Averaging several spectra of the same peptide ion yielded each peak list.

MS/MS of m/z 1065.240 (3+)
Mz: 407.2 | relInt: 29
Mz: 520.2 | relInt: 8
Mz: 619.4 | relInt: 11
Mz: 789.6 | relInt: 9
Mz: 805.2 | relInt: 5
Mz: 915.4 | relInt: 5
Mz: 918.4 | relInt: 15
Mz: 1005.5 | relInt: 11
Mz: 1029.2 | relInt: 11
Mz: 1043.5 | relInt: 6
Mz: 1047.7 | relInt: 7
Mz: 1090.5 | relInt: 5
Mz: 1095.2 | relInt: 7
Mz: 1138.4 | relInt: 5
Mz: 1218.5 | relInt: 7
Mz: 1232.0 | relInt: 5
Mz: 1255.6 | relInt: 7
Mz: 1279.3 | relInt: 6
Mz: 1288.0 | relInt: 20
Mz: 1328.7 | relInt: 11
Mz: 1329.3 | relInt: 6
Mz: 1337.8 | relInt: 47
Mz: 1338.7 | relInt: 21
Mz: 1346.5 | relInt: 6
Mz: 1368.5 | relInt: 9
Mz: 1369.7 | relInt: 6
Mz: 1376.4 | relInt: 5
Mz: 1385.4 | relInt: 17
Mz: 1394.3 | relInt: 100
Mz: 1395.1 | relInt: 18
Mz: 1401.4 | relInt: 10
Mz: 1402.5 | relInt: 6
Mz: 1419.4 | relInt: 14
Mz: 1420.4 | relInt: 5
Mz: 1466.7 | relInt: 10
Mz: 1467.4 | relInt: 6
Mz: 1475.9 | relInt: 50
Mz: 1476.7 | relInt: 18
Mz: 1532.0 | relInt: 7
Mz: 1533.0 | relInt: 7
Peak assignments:
y3 407.2
y4 520.2
y5 619.4
y7 789.6
y9 1005.5
y11 1218.5
y12 1346.5
y25^2 1368.5
b7 805.2
b10 1090.5
b20^2 1095.2
b24^2 1288.0
b25^2 1337.8
b26^2 1394.3
b27^2 1475.9
y19-H2O^2 1043.5
b17-H2O^2 915.4
b24-H2O^2 1279.3
b26-H2O^2 1385.4
b27-H2O^2 1466.7
y8 or b8 918.4
y12-H2O or b25-H2O^2 1328.7
Peptide candidates:
- IC[+57.0215]LAEAFLTADTILTTLQNVSEGLVLYPK (0.90)
Modifications: carbamidomethylation on C2 | Chemical formula: C145H237N33O45S | Monoisotopic mass: 3192.6992 Da | Backbone bonds with an ion: 11 of 28 | Order not fixed by the main ion series: I1-A4, E5-F7, L8-A10, D11-L17, N19-V20, S21-E22, G23-L24, P28-K29

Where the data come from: The biological source of the sample is Rattus norvegicus. The peptide ions were fragmented by CID. The fragment scans are low resolution (about ±0.5 m/z).